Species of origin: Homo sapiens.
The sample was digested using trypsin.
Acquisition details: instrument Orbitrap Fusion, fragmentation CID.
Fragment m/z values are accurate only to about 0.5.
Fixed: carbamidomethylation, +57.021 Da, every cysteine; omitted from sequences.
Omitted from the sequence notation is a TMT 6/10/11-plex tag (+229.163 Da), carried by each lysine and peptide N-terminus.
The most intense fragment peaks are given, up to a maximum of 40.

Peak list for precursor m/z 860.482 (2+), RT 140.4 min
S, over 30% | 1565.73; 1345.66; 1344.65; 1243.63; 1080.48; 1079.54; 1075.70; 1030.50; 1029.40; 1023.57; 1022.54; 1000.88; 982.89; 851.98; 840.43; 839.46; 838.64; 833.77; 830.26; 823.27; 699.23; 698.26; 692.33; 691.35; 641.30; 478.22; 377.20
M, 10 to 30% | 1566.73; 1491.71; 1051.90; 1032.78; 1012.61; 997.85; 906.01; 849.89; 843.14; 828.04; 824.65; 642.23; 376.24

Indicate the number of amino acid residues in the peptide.
11 amino acid residues.

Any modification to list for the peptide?
No reportable modification.

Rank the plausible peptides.
FTYGPSFPAFK, 99%

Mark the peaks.
376.24 y1 | 691.35 y4 | 838.64 y5 | 1022.54 y7 | 1079.54 y8 | 377.20 b1 | 478.22 b2 | 641.30 b3 | 698.26 b4 | 1029.40 b7 | 1344.65 b10 | 1023.57 y7 isotope | 1030.50 b7 isotope | 1345.66 b10 isotope

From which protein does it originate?
Ral GTPase-activating protein subunit beta (RALGAPB, Q86X10), residues 251 to 261.

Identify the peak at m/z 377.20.
What appears at m/z 377.20 is b1, namely the first residue (F), charge 1+.

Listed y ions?
y1, y4, y5, y7 and y8.

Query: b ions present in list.
b1, b2, b3, b4, b7 and b10.